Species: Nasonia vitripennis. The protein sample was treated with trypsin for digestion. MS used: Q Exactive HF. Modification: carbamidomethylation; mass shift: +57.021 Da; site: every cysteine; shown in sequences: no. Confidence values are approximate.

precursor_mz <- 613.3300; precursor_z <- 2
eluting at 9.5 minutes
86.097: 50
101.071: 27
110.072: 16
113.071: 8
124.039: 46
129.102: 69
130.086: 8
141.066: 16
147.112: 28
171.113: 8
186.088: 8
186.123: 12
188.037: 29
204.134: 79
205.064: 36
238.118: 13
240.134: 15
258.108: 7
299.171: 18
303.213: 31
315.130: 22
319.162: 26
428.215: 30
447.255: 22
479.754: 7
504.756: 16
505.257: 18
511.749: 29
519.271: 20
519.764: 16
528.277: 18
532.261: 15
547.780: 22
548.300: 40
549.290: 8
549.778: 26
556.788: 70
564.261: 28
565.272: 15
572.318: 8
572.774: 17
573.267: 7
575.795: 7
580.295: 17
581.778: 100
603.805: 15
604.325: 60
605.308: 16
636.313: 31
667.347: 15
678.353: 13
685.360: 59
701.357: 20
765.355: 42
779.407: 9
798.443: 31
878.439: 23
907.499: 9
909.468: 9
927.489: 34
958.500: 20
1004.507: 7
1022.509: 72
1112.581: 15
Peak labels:
147.112 → y(1)
204.134 → y(2)
319.162 → y(3)
447.255 → y(4)
548.300 → y(5)
685.360 → y(6)
798.443 → y(7)
927.489 → y(8)
528.277 → y(9)²⁺
1112.581 → y(10)
556.788 → y(10)²⁺
171.113 → b(2)
299.171 → b(3)
428.215 → b(4)
678.353 → b(6)
779.407 → b(7)
907.499 → b(8)
129.102 → y(1)-H2O
130.086 → y(1)-NH3
186.123 → y(2)-H2O
667.347 → y(6)-H2O
909.468 → y(8)-H2O
519.271 → y(9)-H2O²⁺
519.764 → y(9)-NH3²⁺
547.780 → y(10)-H2O²⁺
1004.507 → b(9)-H2O
604.325 → prec-H2O²⁺
186.088 → internal-GQ
258.108 → internal-QE
315.130 → internal-GQE
86.097 → immonium L/I
101.071 → immonium Q
110.072 → immonium H
Candidates, best first:
- IGQEIHTKDGK	99%
Elemental formula: C52H88N16O18 | Calculated monoisotopic mass: 1224.6463 Da | Precursor error: -0.7 ppm | Backbone bonds with an ion: 10 of 10 | Measured neutral mass: 1224.645 Da | Order not shown by the fragments: none
Probable co-eluting peptide: GM[+15.9949]GSIEAM[+15.9949]DRK/2 at m/z 613.78, with b(2) 205.064, y(2) 303.213, y(4) 565.272, y(5) 636.313, y(6) 765.355, y(7) 878.439